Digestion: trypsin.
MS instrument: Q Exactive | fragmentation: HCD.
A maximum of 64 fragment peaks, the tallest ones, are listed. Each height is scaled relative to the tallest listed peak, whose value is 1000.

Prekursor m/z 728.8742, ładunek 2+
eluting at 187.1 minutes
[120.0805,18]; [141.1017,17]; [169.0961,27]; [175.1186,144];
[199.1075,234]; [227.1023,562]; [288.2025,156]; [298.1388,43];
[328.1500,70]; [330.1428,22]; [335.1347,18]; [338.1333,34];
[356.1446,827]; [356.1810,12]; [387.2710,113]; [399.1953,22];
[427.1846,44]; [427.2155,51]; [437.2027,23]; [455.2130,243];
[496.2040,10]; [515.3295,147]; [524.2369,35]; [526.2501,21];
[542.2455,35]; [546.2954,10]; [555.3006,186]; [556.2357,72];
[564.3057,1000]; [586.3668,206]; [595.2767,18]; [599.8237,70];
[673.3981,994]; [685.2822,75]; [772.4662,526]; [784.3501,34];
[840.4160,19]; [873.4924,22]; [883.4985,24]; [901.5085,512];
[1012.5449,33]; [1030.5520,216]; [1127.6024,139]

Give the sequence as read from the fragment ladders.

The precursor m/z of 728.8742 at charge 2+ translates to a neutral mass of 1455.734 Da.

y ladder as read from the C-terminus, with water plus a proton (19.018) as the base:
y1 175.1186: +156.1008 = R
y2 288.2025: +113.0839 = L/I
y3 387.2710: +99.0685 = V
y4 515.3295: +128.0585 = Q
y5 586.3668: +71.0373 = A
y6 673.3981: +87.0313 = S
y7 772.4662: +99.0681 = V
y8 901.5085: +129.0423 = E
y9 1030.5520: +129.0435 = E
y10 1127.6024: +97.0504 = P
End of the y ladder to MH+: 329.14 = residues left unassigned

From the N-terminus, the b series, with one proton (1.007) as its origin:
b? 330.1428: +329.1355 = residues left unassigned
b? 556.2357: +226.0929 = a gap that could be E + P
b? 685.2822: +129.0465 = E
b? 784.3501: +99.0679 = V

So far the sequence reads <gap 329.1355>PEEVSAQVLR, with masses in place of the unread parts. Leu and Ile weigh the same, so both are written L.

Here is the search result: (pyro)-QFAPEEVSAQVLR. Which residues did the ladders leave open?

Gap 329.1355 -> (pyro)-QFA (329.138)
Peptide mass: 1455.736 Da (calculated).

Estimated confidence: very strong, 99%
Labelled peaks:
  120.08 F immonium
  141.10 AP-CO internal
  169.10 AP internal
  175.12 y1
  199.11 PE-CO internal
  227.10 PE internal
  288.20 y2
  298.14 APE internal
  330.14 b3
  338.13 PEE-H2O internal
  356.14 PEE internal
  387.27 y3
  427.18 APEE internal
  455.21 PEEV internal
  515.33 y4
  542.25 PEEVS internal
  555.30 y10-H2O++
  556.24 b5
  564.31 y10++
  586.37 y5
  599.82 y11++
  673.40 y6
  685.28 b6
  772.47 y7
  784.35 b7
  883.50 y8-H2O
  901.51 y8
  1012.54 y9-H2O
  1030.55 y9
  1127.60 y10